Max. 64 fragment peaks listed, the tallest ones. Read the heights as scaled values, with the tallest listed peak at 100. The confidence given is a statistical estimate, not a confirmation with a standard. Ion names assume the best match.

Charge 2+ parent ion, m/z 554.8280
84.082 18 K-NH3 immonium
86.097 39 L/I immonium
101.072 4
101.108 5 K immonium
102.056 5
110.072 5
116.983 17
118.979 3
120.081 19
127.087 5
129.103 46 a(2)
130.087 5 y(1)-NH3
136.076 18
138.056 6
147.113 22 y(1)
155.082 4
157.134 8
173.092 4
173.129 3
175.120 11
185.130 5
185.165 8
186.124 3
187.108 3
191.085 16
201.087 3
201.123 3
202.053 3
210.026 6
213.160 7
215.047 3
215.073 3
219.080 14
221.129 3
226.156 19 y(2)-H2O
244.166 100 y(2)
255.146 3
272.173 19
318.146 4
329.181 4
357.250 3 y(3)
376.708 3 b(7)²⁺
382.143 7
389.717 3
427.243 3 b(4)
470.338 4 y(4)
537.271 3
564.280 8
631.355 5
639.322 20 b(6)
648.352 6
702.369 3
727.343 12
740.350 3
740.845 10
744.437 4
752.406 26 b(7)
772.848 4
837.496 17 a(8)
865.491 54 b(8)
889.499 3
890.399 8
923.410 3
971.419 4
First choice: GVNRPDLLPK
Reliability: high
Elemental formula: C49H85N15O14
Mass error: +1.3 ppm
Matched intensity: 56%
Bond coverage: 5 of 9
Species: Ectocarpus siliculosus
Measured neutral mass: 1107.641 Da
Specificity: one end was not made by the enzyme

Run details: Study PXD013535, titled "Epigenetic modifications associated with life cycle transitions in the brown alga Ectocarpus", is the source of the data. The origin of the sample is Ectocarpus siliculosus. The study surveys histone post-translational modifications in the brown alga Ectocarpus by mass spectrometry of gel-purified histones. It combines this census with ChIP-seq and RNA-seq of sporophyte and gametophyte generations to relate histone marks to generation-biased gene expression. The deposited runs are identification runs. Recorded for this sample: strain: Ec32; material: histones from isolated nuclei; extract: acid-extracted histones, SDS-PAGE gel band, protease digest. Proteins were digested with trypsin. Instrument: Q Exactive HF-X (fragmentation by HCD).